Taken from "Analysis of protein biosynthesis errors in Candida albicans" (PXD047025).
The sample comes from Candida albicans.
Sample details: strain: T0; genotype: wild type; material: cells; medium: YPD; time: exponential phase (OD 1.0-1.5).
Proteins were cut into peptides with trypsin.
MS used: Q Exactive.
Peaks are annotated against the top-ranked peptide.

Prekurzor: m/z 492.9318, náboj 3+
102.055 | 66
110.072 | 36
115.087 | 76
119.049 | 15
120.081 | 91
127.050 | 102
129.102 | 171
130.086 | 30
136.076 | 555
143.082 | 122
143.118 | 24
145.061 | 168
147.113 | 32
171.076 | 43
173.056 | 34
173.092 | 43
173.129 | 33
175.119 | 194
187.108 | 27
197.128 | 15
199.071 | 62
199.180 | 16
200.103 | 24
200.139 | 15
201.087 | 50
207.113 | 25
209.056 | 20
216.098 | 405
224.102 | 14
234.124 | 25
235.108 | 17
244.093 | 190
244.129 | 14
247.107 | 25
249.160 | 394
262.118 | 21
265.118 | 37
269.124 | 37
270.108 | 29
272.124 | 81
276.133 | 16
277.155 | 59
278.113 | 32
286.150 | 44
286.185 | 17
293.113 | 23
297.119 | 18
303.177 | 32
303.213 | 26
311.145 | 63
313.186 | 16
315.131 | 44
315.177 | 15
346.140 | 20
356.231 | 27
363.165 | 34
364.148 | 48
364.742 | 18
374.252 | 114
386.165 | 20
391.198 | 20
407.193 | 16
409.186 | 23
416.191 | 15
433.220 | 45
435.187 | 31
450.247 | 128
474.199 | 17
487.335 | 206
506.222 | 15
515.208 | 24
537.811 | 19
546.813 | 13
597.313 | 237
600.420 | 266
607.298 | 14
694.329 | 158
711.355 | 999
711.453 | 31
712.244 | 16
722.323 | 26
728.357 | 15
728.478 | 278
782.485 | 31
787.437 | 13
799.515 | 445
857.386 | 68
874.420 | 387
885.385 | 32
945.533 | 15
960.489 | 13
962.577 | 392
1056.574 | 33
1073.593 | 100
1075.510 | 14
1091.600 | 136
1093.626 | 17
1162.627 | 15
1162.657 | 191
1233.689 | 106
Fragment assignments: 175.119 y1; 303.213 y2; 374.252 y3; 487.335 y4; 600.420 y5; 728.478 y6; 364.742 y6(2+); 799.515 y7; 962.577 y8; 1162.657 y10; 1233.689 y11; 173.056 b1; 244.093 b2; 315.131 b3; 386.165 b4; 515.208 b5; 286.185 y2-NH3; 711.453 y6-NH3; 356.231 y6-NH3(2+); 782.485 y7-NH3; 297.119 b3-H2O; 145.061 a1; 216.098 a2; 115.087 int AA-CO; 143.082 int AA; 173.092 int AE-CO; 200.103 int AQ; 200.139 int AK; 201.087 int AE; 207.113 int YA-CO; 235.108 int YA; 265.118 int EY-CO; 272.124 int AAE; 293.113 int EY; 313.186 int AQL; 346.140 int AEY-H2O; 363.165 int YAQ; 364.148 int AEY; 435.187 int AAEY; 102.055 imm(E); 136.076 imm(Y)
Ranked matches:
- [+57.0215]-DAAAEYAQLLAKR (45%)
- D[+57.0215]AAAEYAQLLAKR (45%)
The doubt is over which residue is modified.
From protein: Small ribosomal subunit protein eS6 (RPS6A, A0A1D8PL99)
Residues: 203-215
Species: Candida albicans
Neutral mass: 1475.774 Da